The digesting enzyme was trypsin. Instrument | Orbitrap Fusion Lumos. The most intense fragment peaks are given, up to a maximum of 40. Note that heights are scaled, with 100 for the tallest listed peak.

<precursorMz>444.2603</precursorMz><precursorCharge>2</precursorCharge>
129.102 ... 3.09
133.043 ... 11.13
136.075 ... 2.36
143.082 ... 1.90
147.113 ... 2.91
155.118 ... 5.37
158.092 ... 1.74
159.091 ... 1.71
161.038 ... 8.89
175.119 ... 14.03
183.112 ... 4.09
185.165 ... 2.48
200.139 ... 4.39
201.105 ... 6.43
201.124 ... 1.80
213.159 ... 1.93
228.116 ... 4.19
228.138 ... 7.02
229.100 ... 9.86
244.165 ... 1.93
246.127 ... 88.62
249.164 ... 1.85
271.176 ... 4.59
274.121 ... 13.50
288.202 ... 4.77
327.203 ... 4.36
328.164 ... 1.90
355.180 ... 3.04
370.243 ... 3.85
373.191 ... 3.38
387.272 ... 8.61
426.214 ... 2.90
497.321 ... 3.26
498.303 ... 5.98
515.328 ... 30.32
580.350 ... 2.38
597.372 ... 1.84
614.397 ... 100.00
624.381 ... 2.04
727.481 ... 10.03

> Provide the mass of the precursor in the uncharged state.
886.506 Da = 2 × (m/z − 1.00728).

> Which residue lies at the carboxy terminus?
Arginine, written R.

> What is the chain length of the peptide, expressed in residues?
7 residues.

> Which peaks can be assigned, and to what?
614.397: y5
246.127: a2
515.328: y4
175.119: y1
274.121: b2
133.043: a1
727.481: y6
387.272: y3
498.303: y4-17
288.202: y2
271.176: y2-17
327.203: internal-VQV
370.243: y3-17
373.191: b3
497.321: y4-18
355.180: b3-18
185.165: internal-IV-28
213.159: internal-IV
597.372: y5-17
158.092: y1-17

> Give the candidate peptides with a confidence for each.
  C(cam)IVQVIR - 99%

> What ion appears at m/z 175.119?
The ion observed at m/z 175.119 is y1. It represents the last residue (R), charge 1+.

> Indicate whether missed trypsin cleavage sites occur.
Count: 0.